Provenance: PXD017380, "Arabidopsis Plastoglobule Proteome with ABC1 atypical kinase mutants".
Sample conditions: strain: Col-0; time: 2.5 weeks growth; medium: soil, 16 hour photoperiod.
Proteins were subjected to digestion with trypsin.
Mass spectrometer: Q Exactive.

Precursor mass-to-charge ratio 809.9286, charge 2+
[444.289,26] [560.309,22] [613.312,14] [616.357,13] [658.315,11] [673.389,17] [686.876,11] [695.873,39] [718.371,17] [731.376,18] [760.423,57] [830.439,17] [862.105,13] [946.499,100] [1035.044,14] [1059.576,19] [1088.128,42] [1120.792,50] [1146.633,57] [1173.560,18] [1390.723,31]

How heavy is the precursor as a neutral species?
Using (m/z − 1.00728) × 2, the mass is 1617.843 Da.

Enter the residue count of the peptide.
14 residues in total.

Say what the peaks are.
560.31 -> y5 | 673.39 -> y6 | 760.42 -> y7 | 946.50 -> y8 | 1059.58 -> y9 | 1146.63 -> y10 | 1390.72 -> y12 | 695.87 -> y12(2+) | 686.88 -> y12-H2O(2+)

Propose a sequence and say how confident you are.
VEPFSIWSIGNELK - confident, 99%

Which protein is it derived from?
Pleckstrin homology (PH) domain-containing protein (DL4605C, F4JNE2), residues 2357 to 2370; it is shared, with other genes numbering 5.

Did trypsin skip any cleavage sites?
None were missed.